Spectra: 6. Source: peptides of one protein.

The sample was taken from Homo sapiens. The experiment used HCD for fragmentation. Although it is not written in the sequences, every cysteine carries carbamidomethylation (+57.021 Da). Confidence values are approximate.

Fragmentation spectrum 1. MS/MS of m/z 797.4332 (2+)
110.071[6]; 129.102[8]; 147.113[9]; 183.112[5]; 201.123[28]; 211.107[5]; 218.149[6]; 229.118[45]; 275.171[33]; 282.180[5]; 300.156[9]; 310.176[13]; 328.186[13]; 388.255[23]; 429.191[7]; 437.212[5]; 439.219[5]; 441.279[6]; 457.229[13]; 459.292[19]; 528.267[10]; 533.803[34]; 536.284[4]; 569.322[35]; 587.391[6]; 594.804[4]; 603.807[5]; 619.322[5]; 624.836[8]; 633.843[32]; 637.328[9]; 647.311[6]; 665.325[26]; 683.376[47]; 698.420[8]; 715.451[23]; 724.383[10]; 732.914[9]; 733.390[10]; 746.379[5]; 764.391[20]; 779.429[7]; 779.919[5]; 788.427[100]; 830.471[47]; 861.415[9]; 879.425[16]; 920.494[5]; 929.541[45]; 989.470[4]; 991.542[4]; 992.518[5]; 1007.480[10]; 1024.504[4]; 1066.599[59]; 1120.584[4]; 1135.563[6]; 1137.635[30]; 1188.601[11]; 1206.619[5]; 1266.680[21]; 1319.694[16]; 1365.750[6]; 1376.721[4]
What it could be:
#1 EVVEAHVDQKNKVV (0.99)
Assigned peaks: 788.427 precursor-H2O^2 | 1066.599 y9 | 830.471 y7 | 683.376 y12^2 | 229.118 b2 | 929.541 y8 | 569.322 y10^2 | 533.803 y9^2 | 633.843 y11^2 | 1137.635 y10 | 201.123 a2 | 665.325 b6 | 715.451 y6 | 1266.680 y11 | 764.391 b7 | 459.292 y4 | 879.425 b8 | 328.186 b3 | 457.229 b4 | 310.176 b3-H2O | 528.267 b5 | 1007.480 b9 | 732.914 y13^2 | 637.328 a6 | 861.415 b8-H2O | 300.156 VEA internal | 624.836 y11-H2O^2 | 698.420 y6-NH3 | 587.391 y5 | 647.311 b6-H2O | 441.279 y4-H2O | 1365.750 y12 | 1135.563 b10 | 110.071 imm. H | 746.379 b7-H2O | 439.219 b4-H2O | 211.107 b2-H2O | 437.212 VEAH internal | 989.470 b9-H2O

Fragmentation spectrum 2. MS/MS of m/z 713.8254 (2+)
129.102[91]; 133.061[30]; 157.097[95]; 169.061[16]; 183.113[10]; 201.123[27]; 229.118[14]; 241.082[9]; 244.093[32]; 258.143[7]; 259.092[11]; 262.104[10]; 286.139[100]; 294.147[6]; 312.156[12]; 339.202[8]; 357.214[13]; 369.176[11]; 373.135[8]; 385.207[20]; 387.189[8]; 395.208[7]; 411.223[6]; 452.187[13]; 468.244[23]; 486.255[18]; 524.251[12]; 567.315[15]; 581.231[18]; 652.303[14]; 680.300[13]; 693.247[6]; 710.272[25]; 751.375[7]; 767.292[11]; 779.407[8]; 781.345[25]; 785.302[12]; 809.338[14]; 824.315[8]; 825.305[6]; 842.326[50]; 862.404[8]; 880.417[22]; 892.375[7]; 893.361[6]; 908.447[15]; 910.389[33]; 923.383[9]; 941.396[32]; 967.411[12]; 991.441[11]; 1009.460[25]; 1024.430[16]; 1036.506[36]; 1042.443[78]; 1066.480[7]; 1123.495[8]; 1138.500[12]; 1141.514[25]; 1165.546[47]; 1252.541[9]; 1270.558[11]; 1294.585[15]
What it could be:
#1 GVEVTVGHEQEEGG (0.99)
Assigned peaks: 286.139 b3 | 157.097 b2 | 129.102 a2 | 1042.443 y10 | 842.326 y8 | 1165.546 b11 | 1036.506 b10 | 244.093 y3-H2O | 941.396 y9 | 133.061 y2 | 201.123 VT internal | 1141.514 y11 | 468.244 b5-H2O | 385.207 b4 | 486.255 b5 | 1024.430 y10-H2O | 567.315 b6-H2O | 908.447 b9 | 1294.585 b12 | 229.118 VE internal | 357.214 a4 | 452.187 GHEQ internal | 785.302 y7 | 259.092 EE internal | 1270.558 y12 | 767.292 y7-H2O | 183.113 VT-H2O internal | 262.104 y3 | 1252.541 y12-H2O | 923.383 y9-H2O | 241.082 EE-H2O internal | 1123.495 y11-H2O | 779.407 b8 | 824.315 y8-H2O | 373.135 y4-H2O | 258.143 a3 | 825.305 y8-NH3

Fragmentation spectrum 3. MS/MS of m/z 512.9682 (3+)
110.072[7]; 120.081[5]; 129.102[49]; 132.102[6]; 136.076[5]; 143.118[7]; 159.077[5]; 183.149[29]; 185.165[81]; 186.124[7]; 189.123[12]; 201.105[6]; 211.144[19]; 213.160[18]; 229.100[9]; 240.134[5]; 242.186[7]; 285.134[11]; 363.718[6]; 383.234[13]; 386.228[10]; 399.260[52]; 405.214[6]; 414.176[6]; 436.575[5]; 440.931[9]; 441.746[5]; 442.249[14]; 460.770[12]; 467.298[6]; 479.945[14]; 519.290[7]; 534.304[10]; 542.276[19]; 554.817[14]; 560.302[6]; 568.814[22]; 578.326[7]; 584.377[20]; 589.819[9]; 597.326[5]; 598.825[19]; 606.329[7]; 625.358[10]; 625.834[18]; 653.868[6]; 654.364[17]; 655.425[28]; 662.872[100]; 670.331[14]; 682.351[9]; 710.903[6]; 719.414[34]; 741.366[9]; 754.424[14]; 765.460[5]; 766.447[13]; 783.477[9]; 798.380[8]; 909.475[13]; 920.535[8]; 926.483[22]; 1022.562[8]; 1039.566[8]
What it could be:
#1 VLKEFHQAGKPIGL (0.99)
Assigned peaks: 662.872 y12^2 | 185.165 a2 | 399.260 y4 | 719.414 y13^2 | 183.149 PI-CO internal | 584.377 y6 | 542.276 KEFH internal | 211.144 PI internal | 598.825 y11^2 | 213.160 b2 | 654.364 y12-NH3^2 | 754.424 b6 | 479.945 y13^3 | 442.249 y12^3 | 766.447 y8-NH3 | 189.123 y2 | 460.770 y9^2 | 285.134 FH internal | 534.304 y10^2 | 783.477 y8 | 589.819 y11-H2O^2 | 920.535 y9 | 186.124 GK internal | 110.072 imm. H | 242.186 LK internal | 414.176 EFH internal | 653.868 y12-H2O^2 | 710.903 y13-NH3^2 | 132.102 y1 | 405.214 KEF internal | 441.746 b7^2 | 120.081 imm. F

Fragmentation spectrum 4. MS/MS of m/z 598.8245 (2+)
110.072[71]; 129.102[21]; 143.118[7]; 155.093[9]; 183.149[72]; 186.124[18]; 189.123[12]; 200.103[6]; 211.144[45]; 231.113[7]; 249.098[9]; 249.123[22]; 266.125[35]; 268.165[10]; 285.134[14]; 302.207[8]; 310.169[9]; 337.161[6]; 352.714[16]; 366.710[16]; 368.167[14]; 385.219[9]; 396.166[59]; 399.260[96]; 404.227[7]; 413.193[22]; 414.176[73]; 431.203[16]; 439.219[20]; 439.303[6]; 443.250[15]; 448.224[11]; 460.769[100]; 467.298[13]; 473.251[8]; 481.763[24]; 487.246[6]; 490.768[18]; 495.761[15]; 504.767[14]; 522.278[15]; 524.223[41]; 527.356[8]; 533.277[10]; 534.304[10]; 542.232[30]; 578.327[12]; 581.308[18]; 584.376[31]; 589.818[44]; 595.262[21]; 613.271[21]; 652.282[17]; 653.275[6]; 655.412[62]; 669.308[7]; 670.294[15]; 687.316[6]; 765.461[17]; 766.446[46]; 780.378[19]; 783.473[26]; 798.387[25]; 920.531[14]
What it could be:
#1 EFHQAGKPIGL (0.99)
Assigned peaks: 460.769 y9^2 | 399.260 y4 | 414.176 b3 | 183.149 PI-CO internal | 110.072 imm. H | 655.412 y7 | 396.166 b3-H2O | 766.446 y8-NH3 | 211.144 PI internal | 589.818 precursor-H2O^2 | 524.223 b4-H2O | 266.125 HQ internal | 584.376 y6 | 542.232 b4 | 783.473 y8 | 798.387 b7 | 249.123 a2 | 413.193 FHQ internal | 613.271 b5 | 595.262 b5-H2O | 439.219 b8-H2O^2 | 780.378 b7-H2O | 186.124 GK internal | 652.282 b6-H2O | 495.761 b9-H2O^2 | 670.294 b6 | 920.531 y9 | 285.134 FH internal | 504.767 b9^2 | 189.123 y2 | 448.224 b8^2 | 533.277 b10^2 | 534.304 y10^2 | 268.165 PIG internal | 385.219 QAGK internal | 302.207 y3 | 527.356 y5 | 200.103 QA internal | 337.161 HQA internal

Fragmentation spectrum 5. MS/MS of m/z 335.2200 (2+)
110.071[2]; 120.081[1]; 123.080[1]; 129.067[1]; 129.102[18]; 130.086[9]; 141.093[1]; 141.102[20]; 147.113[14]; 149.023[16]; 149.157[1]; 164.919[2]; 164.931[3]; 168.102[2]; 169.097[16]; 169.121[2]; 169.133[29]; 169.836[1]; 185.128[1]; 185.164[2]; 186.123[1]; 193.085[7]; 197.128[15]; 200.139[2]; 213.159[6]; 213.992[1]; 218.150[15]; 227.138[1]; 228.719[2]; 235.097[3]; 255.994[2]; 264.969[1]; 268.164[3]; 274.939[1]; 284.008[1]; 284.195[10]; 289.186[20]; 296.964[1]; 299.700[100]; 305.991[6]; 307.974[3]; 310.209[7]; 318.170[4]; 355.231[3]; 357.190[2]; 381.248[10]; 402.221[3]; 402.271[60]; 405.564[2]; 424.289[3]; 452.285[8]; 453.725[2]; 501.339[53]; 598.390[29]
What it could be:
#1 APVLAAK (0.99)
Assigned peaks: 299.700 y6^2 | 402.271 y4 | 501.339 y5 | 169.133 PV-CO internal | 598.390 y6 | 289.186 y3 | 141.102 a2 | 129.102 y1-H2O | 169.097 b2 | 218.150 y2 | 197.128 PV internal | 147.113 y1 | 381.248 b4 | 284.195 VLA internal | 130.086 y1-NH3 | 452.285 b5 | 213.159 VL internal | 424.289 a5 | 268.164 b3 | 355.231 VLAA internal | 185.164 VL-CO internal | 200.139 y2-H2O | 185.128 LA internal

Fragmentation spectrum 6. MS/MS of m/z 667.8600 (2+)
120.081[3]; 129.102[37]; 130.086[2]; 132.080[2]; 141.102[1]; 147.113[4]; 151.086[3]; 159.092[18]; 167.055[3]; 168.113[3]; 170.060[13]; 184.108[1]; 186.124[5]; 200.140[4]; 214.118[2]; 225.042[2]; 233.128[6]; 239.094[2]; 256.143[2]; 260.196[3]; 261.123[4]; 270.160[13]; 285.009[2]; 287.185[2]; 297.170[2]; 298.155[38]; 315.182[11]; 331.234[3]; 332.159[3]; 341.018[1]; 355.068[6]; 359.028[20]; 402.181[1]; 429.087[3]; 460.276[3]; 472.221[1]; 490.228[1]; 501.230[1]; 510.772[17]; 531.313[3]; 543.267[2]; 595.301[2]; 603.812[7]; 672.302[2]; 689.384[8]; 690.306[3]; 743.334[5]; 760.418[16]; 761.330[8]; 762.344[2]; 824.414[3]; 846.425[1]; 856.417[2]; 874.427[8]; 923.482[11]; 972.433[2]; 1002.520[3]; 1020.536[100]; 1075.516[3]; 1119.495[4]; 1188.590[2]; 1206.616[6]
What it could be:
#1 KWPYAGTAEAIK (0.99)
Assigned peaks: 1020.536 y10 | 298.155 b2-NH3 | 129.102 y1-H2O | 159.092 imm. W | 510.772 y10^2 | 760.418 y8 | 923.482 y9 | 315.182 b2 | 689.384 y7 | 603.812 y11^2 | 1206.616 y11 | 233.128 PY-CO internal | 147.113 y1 | 261.123 PY internal | 1002.520 y10-H2O | 1075.516 b10 | 331.234 y3 | 332.159 PYA internal | 260.196 y2 | 531.313 y5 | 460.276 y4 | 297.170 b2-H2O | 130.086 y1-NH3 | 287.185 a2 | 595.301 y11-NH3^2 | 490.228 PYAGT internal

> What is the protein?
Glutamine amidotransferase-like class 1 domain-containing protein 3, mitochondrial (GATD3, P0DPI2).

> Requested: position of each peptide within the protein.
VLKEFHQAGKPIGL (162-175), EFHQAGKPIGL (165-175), APVLAAK (179-185), GVEVTVGHEQEEGG (189-202), KWPYAGTAEAIK (203-214), EVVEAHVDQKNKVV (224-237).

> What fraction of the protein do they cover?
Of the 268 residues in the protein, the peptides cover 61, or 23%.